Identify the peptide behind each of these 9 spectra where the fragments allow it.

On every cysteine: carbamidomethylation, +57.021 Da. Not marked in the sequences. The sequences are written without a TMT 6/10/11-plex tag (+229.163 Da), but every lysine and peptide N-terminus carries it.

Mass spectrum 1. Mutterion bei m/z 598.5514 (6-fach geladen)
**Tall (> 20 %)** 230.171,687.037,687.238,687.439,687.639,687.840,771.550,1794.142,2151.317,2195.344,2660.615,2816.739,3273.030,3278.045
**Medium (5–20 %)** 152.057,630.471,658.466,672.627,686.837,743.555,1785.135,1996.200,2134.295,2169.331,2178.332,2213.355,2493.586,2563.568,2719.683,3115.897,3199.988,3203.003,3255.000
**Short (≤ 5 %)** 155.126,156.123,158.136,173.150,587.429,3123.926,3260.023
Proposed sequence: unknown

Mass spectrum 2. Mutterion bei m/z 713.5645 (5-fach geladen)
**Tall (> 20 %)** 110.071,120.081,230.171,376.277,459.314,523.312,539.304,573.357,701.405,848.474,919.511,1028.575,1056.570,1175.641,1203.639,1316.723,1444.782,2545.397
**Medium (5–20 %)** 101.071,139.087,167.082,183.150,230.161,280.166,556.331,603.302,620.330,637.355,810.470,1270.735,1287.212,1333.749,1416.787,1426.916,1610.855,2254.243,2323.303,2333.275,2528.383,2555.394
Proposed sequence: QTELFAHFIQPSAQKS(+79.97)PTS(+79.97)PLNM(+15.99)K [50%] / QTELFAHFIQPS(+79.97)AQKSPTS(+79.97)PLNM(+15.99)K [15%] / QTELFAHFIQPSAQKS(+79.97)PT(+79.97)SPLNM(+15.99)K [10%] / QTELFAHFIQPSAQKSPT(+79.97)S(+79.97)PLNM(+15.99)K [10%]
Peak annotations, taking the likeliest candidate: 101.07 Imm-Q | 110.07 Imm-H | 120.08 Imm-F | 230.17 whole tag | 376.28 y1+ | 459.31 y2-CH4SO+ | 523.31 y2+ | 573.36 y3-CH4SO+ | 620.33 y3-NH3+ | 637.36 y3+ | 701.41 b4+ | 848.47 b5+ | 919.51 b6+ | 1028.58 a7+ | 1056.57 b7+ | 1175.64 a8+ | 1203.64 b8+ | 1316.72 b9+ | 1416.79 a10+ | 1444.78 b10+ | 1610.86 b12-H2O+ | 2254.24 b16-H3PO4+

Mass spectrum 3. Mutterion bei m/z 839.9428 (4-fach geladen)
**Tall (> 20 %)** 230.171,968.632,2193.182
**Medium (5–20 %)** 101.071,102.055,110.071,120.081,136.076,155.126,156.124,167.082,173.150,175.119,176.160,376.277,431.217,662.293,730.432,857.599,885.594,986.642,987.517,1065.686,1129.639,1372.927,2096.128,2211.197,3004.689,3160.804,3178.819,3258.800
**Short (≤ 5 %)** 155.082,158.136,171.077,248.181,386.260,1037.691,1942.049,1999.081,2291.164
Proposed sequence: VKAQT(+79.97)PPGPSLSGSKS(+79.97)PCPQEK [50%] / VKAQT(+79.97)PPGPSLS(+79.97)GSKSPCPQEK [15%] / VKAQT(+79.97)PPGPSLSGS(+79.97)KSPCPQEK [10%] / VKAQT(+79.97)PPGPS(+79.97)LSGSKSPCPQEK [10%]
Peak annotations, taking the likeliest candidate: 101.07 Imm-Q | 102.06 Imm-E | 155.08 internal PG | 230.17 whole tag | 376.28 y1+ | 730.43 y4+ | 857.60 a4+ | 885.59 b4+ | 968.63 b5-H3PO4+ | 987.52 y6+ | 1065.69 b6-H3PO4+ | 1942.05 y14-H3PO4+ | 1999.08 y15-H3PO4+ | 2096.13 y16-H3PO4+ | 2193.18 y17-H3PO4+ | 2291.16 y17+

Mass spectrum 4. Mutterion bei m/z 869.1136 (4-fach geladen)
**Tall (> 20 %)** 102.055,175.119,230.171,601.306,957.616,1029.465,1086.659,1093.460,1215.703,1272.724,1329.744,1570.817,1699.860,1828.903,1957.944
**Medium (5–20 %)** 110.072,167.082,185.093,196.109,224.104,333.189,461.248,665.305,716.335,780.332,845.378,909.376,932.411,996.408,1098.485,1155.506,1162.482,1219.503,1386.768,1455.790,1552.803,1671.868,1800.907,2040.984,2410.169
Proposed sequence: EKLQEEGGGS(+79.97)DEEETGS(+79.97)PSEDGM(+15.99)QSAR [90%] / EKLQEEGGGSDEEET(+79.97)GS(+79.97)PSEDGM(+15.99)QSAR [10%]
Peak annotations, taking the likeliest candidate: 102.06 Imm-E | 167.08 internal PS-H2O | 175.12 y1+ | 185.09 internal PS | 230.17 whole tag | 333.19 y3+ | 461.25 y4+ | 601.31 y6-CH4SO+ | 665.31 y6+ | 716.34 y7-CH4SO+ | 780.33 y7+ | 845.38 y8-CH4SO+ | 909.38 y8+ | 932.41 y9-CH4SO+ | 957.62 b4+ | 996.41 y9+ | 1029.47 y10-CH4SO+ | 1086.66 b5+ | 1093.46 y10+ | 1098.49 b16-H2O++ | 1162.48 y11-H3PO4+ | 1215.70 b6+ | 1219.50 y12-H3PO4+ | 1272.72 b7+ | 1329.74 b8+ | 1386.77 b9+ | 1455.79 b10-H3PO4+ | 1570.82 b11-H3PO4+ | 1699.86 b12-H3PO4+ | 1828.90 b13-H3PO4+ | 1957.94 b14-H3PO4+

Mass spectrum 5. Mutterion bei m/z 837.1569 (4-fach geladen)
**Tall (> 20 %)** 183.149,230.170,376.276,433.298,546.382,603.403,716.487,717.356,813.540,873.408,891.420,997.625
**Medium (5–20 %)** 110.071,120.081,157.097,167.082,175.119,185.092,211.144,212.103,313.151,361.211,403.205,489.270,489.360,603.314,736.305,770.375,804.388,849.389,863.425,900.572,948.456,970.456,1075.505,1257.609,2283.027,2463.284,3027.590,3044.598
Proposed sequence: MQNNSSPSIS(+79.97)PNTSFTSDGSPSPLGGIK [50%] / MQNNSSPSISPNTSFTSDGS(+79.97)PSPLGGIK [25%] / MQNNSSPSISPNTS(+79.97)FTSDGSPSPLGGIK [5%] / MQNNSSPSISPNTSFTS(+79.97)DGSPSPLGGIK [5%]
Peak annotations, taking the likeliest candidate: 120.08 Imm-F | 157.10 internal SP-CO | 167.08 internal SP-H2O | 183.15 internal PL-CO | 185.09 internal SP | 211.14 internal PL | 212.10 internal PN | 230.17 whole tag | 313.15 internal PNT | 361.21 b1+ | 376.28 y1+ | 489.27 b2+ | 489.36 y2+ | 546.38 y3+ | 603.31 b3+ | 603.40 y4+ | 716.49 y5+ | 717.36 b4+ | 804.39 b5+ | 813.54 y6+ | 863.43 a6+ | 873.41 b6-H2O+ | 891.42 b6+ | 900.57 y7+ | 970.46 b7-H2O+ | 997.63 y8+ | 1075.51 b8+ | 1257.61 b10-H3PO4+

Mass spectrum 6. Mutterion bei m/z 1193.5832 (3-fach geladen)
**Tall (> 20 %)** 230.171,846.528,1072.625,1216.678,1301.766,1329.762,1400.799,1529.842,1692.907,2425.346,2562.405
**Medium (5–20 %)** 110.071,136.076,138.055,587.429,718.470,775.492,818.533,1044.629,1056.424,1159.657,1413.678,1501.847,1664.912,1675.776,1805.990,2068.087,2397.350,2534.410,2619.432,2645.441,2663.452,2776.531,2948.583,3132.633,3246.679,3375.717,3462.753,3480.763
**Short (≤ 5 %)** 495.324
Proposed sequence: KMGAPESGLAEYLFDKHTLGDS(+79.97)DNES [60%] / KMGAPESGLAEYLFDKHTLGDSDNES(+79.97) [35%]
Peak annotations, taking the likeliest candidate: 110.07 Imm-H | 136.08 Imm-Y | 230.17 whole tag | 495.32 internal KH | 587.43 b1+ | 718.47 b2+ | 775.49 b3+ | 818.53 a4+ | 846.53 b4+ | 1044.63 a6+ | 1056.42 y10-H3PO4+ | 1072.63 b6+ | 1159.66 b7+ | 1216.68 b8+ | 1301.77 a9+ | 1329.76 b9+ | 1400.80 b10+ | 1413.68 y11-H3PO4+ | 1501.85 a11+ | 1529.84 b11+ | 1664.91 a12+ | 1675.78 y13-H3PO4+ | 1692.91 b12+ | 1805.99 b13+ | 2068.09 b15+ | 2397.35 a16+ | 2425.35 b16+ | 2534.41 a17+ | 2562.41 b17+ | 2645.44 b18-H2O+ | 2663.45 b18+ | 2776.53 b19+ | 2948.58 b21+ | 3132.63 b23-H3PO4+ | 3246.68 b24-H3PO4+ | 3375.72 b25-H3PO4+

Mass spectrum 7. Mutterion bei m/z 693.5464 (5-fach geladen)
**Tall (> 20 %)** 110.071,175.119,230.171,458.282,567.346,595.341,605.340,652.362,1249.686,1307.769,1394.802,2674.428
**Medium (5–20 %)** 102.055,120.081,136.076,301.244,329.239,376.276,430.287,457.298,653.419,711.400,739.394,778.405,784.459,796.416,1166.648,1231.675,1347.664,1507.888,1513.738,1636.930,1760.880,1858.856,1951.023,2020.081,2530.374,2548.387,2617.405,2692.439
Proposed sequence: VEHGSGLTRT(+79.97)PS(+79.97)SEEISPTKFPGLYR [75%] / VEHGSGLTRT(+79.97)PSS(+79.97)EEISPTKFPGLYR [20%]
Peak annotations, taking the likeliest candidate: 102.06 Imm-E | 110.07 Imm-H | 120.08 Imm-F | 136.08 Imm-Y | 175.12 y1+ | 230.17 whole tag | 301.24 a1+ | 329.24 b1+ | 430.29 a2+ | 458.28 b2+ | 567.35 a3+ | 595.34 b3+ | 605.34 y5+ | 652.36 b4+ | 711.40 a5+ | 739.39 b5+ | 778.41 b6-H2O+ | 796.42 b6+ | 1166.65 b9+ | 1249.69 b10-H3PO4+ | 1307.77 y9+ | 1347.66 b10+ | 1394.80 y10+ | 1507.89 y11+ | 1513.74 b12-H3PO4+ | 1636.93 y12+ | 1858.86 b15-H3PO4+

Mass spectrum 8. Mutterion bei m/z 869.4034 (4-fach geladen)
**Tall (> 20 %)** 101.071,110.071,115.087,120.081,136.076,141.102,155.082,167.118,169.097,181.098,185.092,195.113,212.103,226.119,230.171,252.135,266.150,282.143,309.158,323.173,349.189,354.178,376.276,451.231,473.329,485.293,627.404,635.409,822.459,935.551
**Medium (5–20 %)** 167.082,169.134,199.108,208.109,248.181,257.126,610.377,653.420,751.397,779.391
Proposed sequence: VSS(+79.97)PVASGM(+15.99)SS(+79.97)PSGGSTVSFSHTLPDFSK [15%] / VSS(+79.97)PVAS(+79.97)GM(+15.99)SSPSGGSTVSFSHTLPDFSK [10%]
Peak annotations, taking the likeliest candidate: 110.07 Imm-H | 120.08 Imm-F | 230.17 whole tag | 376.28 y1+ | 485.29 b3-H3PO4+ | 610.38 y3+ | 751.40 a5+ | 779.39 b5+ | 822.46 y5+

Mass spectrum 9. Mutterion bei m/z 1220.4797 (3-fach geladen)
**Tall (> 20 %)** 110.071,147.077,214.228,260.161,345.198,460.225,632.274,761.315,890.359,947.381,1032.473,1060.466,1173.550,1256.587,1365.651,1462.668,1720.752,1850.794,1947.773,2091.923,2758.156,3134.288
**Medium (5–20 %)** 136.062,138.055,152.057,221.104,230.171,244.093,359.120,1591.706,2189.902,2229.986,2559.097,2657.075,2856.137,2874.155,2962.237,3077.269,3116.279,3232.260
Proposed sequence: DDGDEEGLLT(+79.97)HS(+79.97)EEELEHSQDTDADDGALQ [90%]
Peak annotations: 110.07 Imm-H | 147.08 y1+ | 230.17 whole tag | 244.09 internal QD | 260.16 y2+ | 345.20 b1+ | 359.12 internal ADDG | 460.23 b2+ | 632.27 b4+ | 761.32 b5+ | 890.36 b6+ | 947.38 b7+ | 1032.47 a8+ | 1060.47 b8+ | 1173.55 b9+ | 1256.59 b10-H3PO4+ | 1947.77 b15-H3PO4+ | 2189.90 b17-H3PO4+ | 2657.08 b21-H3PO4+

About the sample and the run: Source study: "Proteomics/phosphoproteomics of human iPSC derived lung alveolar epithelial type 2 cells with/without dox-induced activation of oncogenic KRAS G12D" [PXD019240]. Species of origin: Homo sapiens. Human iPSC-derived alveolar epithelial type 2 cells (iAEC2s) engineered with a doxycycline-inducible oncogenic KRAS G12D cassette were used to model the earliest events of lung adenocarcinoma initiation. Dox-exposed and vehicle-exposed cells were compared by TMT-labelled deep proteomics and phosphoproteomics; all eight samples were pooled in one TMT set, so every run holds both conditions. Digestion protease: trypsin. For these measurements the instrument was Q Exactive HF-X. The peak lists were processed by MaxQuant, which moves fragments of known charge to their 1+ m/z.